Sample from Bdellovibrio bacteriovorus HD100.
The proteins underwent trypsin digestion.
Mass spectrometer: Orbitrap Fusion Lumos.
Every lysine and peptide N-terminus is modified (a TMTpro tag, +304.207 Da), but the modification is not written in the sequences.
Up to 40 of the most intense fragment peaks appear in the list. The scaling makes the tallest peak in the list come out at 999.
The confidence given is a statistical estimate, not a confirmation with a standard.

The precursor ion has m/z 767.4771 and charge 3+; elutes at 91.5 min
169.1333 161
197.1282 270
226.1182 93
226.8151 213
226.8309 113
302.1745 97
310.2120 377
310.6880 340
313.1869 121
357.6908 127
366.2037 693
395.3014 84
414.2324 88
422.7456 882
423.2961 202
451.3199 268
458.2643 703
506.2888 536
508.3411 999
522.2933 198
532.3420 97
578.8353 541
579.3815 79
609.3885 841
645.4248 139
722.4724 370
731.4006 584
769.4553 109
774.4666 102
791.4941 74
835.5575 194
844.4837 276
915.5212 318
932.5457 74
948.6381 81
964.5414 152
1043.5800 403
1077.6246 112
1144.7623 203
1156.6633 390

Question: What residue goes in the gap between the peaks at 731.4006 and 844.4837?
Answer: They sit 113.0831 apart, and that matches leucine or isoleucine (L/I) (residue mass 113.0841).

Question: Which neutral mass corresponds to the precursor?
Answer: Subtract 1.00728 from the m/z and multiply the result by 3: 2299.409 Da.

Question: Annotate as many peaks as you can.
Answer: 451.3199 -> y1 | 508.3411 -> y2 | 609.3885 -> y3 | 722.4724 -> y4 | 835.5575 -> y5 | 948.6381 -> y6 | 1144.7623 -> y8 | 506.2888 -> b2 | 731.4006 -> b4 | 844.4837 -> b5 | 915.5212 -> b6 | 1043.5800 -> b7 | 1156.6633 -> b8 | 169.1333 -> int(PV-CO) | 197.1282 -> int(PV) | 226.1182 -> int(PQ) | 310.2120 -> int(LPV) | 313.1869 -> int(QLA) | 423.2961 -> int(LPVI)

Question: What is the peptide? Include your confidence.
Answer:
1) SNPQLAQLPVILLTGK	99%

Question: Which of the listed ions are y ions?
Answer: y1, y2, y3, y4, y5, y6 and y8.

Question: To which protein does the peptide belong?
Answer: Two-component system sensor histidine kinase/response regulator, hybrid ('one-component system') (afsQ, Q6MHL4), residues 70 to 85.